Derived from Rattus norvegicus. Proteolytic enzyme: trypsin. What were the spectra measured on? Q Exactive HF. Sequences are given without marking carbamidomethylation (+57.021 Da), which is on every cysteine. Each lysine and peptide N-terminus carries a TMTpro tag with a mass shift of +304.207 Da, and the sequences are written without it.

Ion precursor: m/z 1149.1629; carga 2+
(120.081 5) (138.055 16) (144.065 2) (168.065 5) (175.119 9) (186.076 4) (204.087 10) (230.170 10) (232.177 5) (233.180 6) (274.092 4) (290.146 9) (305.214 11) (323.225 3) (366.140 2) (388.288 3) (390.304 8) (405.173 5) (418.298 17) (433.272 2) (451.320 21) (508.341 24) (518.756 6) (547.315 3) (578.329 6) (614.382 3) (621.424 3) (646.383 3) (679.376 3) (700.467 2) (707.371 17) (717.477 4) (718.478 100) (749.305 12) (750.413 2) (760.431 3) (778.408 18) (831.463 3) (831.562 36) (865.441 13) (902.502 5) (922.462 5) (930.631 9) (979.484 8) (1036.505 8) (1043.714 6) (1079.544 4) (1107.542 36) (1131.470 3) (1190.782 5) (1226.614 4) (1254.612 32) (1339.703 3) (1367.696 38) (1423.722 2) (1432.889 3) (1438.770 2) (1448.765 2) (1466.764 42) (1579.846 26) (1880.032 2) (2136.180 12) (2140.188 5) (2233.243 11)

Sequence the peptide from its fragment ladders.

The neutral mass calculated from the precursor m/z 1149.1629 and charge 2+ is 2296.311 Da.

From the C-terminus, the y series, with water plus one proton (19.018) as its origin:
y1 451.320: +432.302 = K(+304.21)
y2 508.341: +57.021 = G
y3 621.424: +113.083 = L/I
y4 718.478: +97.054 = P
y5 831.562: +113.084 = L/I
y6 930.631: +99.069 = V
y7 1043.714: +113.083 = L/I
y8 1190.782: +147.068 = F
y 1432.889: +242.107 = tentatively E + L/I, or N + Q, order unknown
y 1880.032: +447.143 = residues left unassigned
MH+ - last y ion: 417.29 = L/I with the terminal +304.21

In the b series, reading runs from the N-terminus and begins at a proton (1.007):
b1 418.298: +417.291 = L/I with the terminal +304.21
b2 578.329: +160.031 = C(+57.02)
b3 707.371: +129.042 = E
b4 778.408: +71.037 = A
b5 865.441: +87.033 = S
b6 922.462: +57.021 = G
b7 979.484: +57.022 = G
b8 1036.505: +57.021 = G
b9 1107.542: +71.037 = A
b10 1254.612: +147.070 = F
b11 1367.696: +113.084 = L/I
b12 1466.764: +99.068 = V
b13 1579.846: +113.082 = L/I

Result: ICEASGGGAFLVLPLGK, 2296.311 Da (calculated). The mass differences alone cannot distinguish L from I.

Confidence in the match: very high
Assigned peaks:
- imm. F, 120.08
- tag ion, 305.21
- a1, 390.30
- b1, 418.30
- y1, 451.32
- y2, 508.34
- b2, 578.33
- y3, 621.42
- a3, 679.38
- y4-H2O, 700.47
- b3, 707.37
- y4, 718.48
- a4, 750.41
- b4, 778.41
- y5, 831.56
- b5, 865.44
- b6, 922.46
- y6, 930.63
- b7, 979.48
- b8, 1036.51
- y7, 1043.71
- a9, 1079.54
- b9, 1107.54
- y8, 1190.78
- a10, 1226.61
- b10, 1254.61
- a11, 1339.70
- b11, 1367.70
- y12, 1432.89
- a12, 1438.77
- b12-H2O, 1448.77
- b12, 1466.76
- b13, 1579.85
- y16, 1880.03